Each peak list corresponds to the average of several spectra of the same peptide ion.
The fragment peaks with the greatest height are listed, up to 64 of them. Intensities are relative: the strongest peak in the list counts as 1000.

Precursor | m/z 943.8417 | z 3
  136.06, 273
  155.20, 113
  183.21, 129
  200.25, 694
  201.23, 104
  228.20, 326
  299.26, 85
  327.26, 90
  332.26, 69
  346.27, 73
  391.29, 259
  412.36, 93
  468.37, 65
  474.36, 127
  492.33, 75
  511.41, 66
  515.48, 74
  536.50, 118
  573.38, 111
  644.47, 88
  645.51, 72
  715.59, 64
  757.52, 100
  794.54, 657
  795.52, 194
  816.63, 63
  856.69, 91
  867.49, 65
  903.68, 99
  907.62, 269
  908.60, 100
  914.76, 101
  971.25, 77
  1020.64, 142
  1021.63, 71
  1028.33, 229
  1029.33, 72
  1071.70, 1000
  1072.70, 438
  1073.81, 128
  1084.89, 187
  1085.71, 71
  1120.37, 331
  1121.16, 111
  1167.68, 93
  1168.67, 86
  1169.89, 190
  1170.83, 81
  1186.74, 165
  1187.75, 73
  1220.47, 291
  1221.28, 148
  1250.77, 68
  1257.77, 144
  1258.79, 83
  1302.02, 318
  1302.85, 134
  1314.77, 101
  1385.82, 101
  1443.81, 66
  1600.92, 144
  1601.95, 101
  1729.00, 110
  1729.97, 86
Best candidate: NLYTVAINLVQSQQADPASTAEVLRK
Confidence: 99%
PTMs: none | Molecular formula: C123H205N35O41 | Theoretical neutral mass: 2828.5032 Da
Annotation:
136.06,immonium Y
200.25,a2+
228.20,b2+
391.29,b3+
474.36,b4-H2O+
492.33,b4+
515.48,y4+
536.50,y10++
573.38,b5-H2O+
644.47,y5+
715.59,y6+
757.52,y14++ or b7-H2O+
816.63,y7+
903.68,y8+
914.76,y17++
971.25,y18++
1028.33,y19++
1071.70,y10+
1072.70,y10+ M+1
1084.89,y20++ or b21-H2O++
1120.37,y21++
1169.89,y22++
1186.74,y11+
1187.75,y11+ M+1
1220.47,y23++
1257.77,y12+
1258.79,y12+ M+1
1302.02,y24++
1385.82,y13+
1600.92,y15+
1601.95,y15+ M+1
1729.00,y16+
1729.97,y16+ M+1

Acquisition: In terms of species, the sample is from Zea mays. Acquired with HCD fragmentation. Low-resolution MS/MS; allow 0.5 m/z on fragment masses.